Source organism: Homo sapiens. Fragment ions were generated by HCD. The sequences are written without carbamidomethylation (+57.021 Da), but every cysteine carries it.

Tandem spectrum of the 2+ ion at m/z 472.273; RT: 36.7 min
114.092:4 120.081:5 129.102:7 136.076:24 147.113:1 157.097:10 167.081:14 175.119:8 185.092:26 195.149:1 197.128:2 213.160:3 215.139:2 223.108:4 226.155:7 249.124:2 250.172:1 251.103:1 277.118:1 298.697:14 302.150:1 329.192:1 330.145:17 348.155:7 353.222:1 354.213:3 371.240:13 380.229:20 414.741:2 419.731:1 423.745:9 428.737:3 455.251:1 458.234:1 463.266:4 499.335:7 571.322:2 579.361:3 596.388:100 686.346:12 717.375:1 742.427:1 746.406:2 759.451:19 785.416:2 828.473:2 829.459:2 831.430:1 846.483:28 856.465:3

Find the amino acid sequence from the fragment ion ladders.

The precursor sits at m/z 472.273 with charge 2+, so the neutral mass is 942.531 Da.

y series, C-terminal end first, starting from the mass of water plus a proton (19.018):
y1 175.119: +156.101 = R
y3 371.240: +196.121 = tentatively P + V, order unknown
y4 499.335: +128.095 = K
y5 596.388: +97.053 = P
y6 759.451: +163.063 = Y
y7 846.483: +87.032 = S
Subtract the last y ion from the whole peptide (MH+): 97.06 = P

b series, N-terminal end first, starting from the mass of a proton (1.007):
b2 185.092: +184.085 = tentatively P + S, order unknown
b3 348.155: +163.063 = Y

Partial sequence: PSYPK[196.121 Da]R.

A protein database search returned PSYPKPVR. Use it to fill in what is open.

Gap 196.121 -> PV (196.121)
Whole peptide: calculated 942.529 Da, measured 942.531.

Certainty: confident, 99%
Identified fragments: 136.076: imm(Y); 157.097: a2; 167.081: b2-H2O; 175.119: y1; 185.092: b2; 197.128: int. PV; 223.108: int. SY-CO; 226.155: int. PK; 250.172: y4²⁺; 251.103: int. SY; 298.697: y5²⁺; 330.145: b3-H2O; 348.155: b3; 354.213: y3-NH3; 371.240: y3; 380.229: y6²⁺; 414.741: y7-H2O²⁺; 423.745: y7²⁺; 463.266: precursor-H2O²⁺; 499.335: y4; 579.361: y5-NH3; 596.388: y5; 742.427: y6-NH3; 759.451: y6; 828.473: y7-H2O; 829.459: y7-NH3; 846.483: y7